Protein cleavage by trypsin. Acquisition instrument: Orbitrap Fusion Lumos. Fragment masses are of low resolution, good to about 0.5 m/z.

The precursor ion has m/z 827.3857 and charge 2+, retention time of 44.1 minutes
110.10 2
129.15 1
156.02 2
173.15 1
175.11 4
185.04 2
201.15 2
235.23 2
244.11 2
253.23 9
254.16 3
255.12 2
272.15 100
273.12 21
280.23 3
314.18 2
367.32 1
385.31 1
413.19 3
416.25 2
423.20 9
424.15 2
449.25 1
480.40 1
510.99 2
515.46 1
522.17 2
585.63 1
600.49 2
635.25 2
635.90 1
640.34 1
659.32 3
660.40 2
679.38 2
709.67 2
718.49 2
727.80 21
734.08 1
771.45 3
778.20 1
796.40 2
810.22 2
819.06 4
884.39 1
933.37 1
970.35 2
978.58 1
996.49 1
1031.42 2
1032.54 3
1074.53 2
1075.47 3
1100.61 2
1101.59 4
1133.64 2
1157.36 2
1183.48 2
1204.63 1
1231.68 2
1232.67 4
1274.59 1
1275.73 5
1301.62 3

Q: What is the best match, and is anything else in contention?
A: LSPSLGESSHHVC(triox)PR
Est. probability: 0.90
Next best: none

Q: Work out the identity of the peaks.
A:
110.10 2 unassigned
129.15 1 unassigned
156.02 2 unassigned
173.15 1 unassigned
175.11 4 y1
185.04 2 unassigned
201.15 2 unassigned
235.23 2 unassigned
244.11 2 unassigned
253.23 9 unassigned
254.16 3 unassigned
255.12 2 unassigned
272.15 100 y2
273.12 21 unassigned
280.23 3 b3-H2O
314.18 2 unassigned
367.32 1 unassigned
385.31 1 unassigned
413.19 3 unassigned
416.25 2 unassigned
423.20 9 y3
424.15 2 y3 13C
449.25 1 unassigned
480.40 1 unassigned
510.99 2 unassigned
515.46 1 unassigned
522.17 2 unassigned
585.63 1 unassigned
600.49 2 unassigned
635.25 2 unassigned
635.90 1 unassigned
640.34 1 unassigned
659.32 3 y5
660.40 2 unassigned
679.38 2 unassigned
709.67 2 unassigned
718.49 2 unassigned
727.80 21 y13^2+
734.08 1 unassigned
771.45 3 b8
778.20 1 unassigned
796.40 2 y6
810.22 2 unassigned
819.06 4 unassigned
884.39 1 unassigned
933.37 1 unassigned
970.35 2 y8
978.58 1 unassigned
996.49 1 unassigned
1031.42 2 unassigned
1032.54 3 unassigned
1074.53 2 unassigned
1075.47 3 unassigned
1100.61 2 unassigned
1101.59 4 unassigned
1133.64 2 unassigned
1157.36 2 unassigned
1183.48 2 unassigned
1204.63 1 unassigned
1231.68 2 unassigned
1232.67 4 unassigned
1274.59 1 unassigned
1275.73 5 unassigned
1301.62 3 unassigned